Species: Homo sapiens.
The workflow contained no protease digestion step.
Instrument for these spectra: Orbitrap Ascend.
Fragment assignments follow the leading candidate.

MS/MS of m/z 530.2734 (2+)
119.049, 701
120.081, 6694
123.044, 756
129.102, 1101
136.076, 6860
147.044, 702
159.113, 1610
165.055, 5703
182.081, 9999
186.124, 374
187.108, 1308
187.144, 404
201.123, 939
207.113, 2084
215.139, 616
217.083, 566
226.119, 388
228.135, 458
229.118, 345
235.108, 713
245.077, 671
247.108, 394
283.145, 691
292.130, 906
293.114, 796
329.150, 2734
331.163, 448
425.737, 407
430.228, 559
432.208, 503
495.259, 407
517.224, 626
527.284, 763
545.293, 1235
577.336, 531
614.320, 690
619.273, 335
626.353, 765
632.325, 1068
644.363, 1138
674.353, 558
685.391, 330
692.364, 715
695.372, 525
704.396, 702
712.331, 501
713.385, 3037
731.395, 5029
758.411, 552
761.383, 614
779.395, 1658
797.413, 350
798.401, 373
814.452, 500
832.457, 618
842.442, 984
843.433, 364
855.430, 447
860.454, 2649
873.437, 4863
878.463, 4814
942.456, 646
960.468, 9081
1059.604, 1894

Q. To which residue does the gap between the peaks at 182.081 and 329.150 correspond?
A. Gap 147.069: phenylalanine (F), residue mass 147.068.

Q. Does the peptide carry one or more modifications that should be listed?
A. No, there is none to report.

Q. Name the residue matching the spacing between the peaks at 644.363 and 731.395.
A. Observed difference: 87.032. Matching residue: serine (S). Residue mass: 87.032.

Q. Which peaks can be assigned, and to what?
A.
y1 182.081
y2 329.150
y6 758.411
y7 873.437
y8 960.468
b2 187.108
b4 430.228
b6 644.363
b7 731.395
b8 878.463
y7-H2O 855.430
y8-H2O 942.456
b6-H2O 626.353
b7-H2O 713.385
b8-H2O 860.454
a2 159.113
TL-CO internal 187.144
LS internal 201.123
SF-CO internal 207.113
TL internal 215.139
SF internal 235.108
SDK internal 331.163
SDKT internal 432.208
immonium F 120.081
immonium Y 136.076

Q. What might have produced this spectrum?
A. VSDKTLSFY
P(correct): 0.99

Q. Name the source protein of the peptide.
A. ATP-binding cassette sub-family F member 2 (ABCF2, Q9UG63), residues 376 to 384.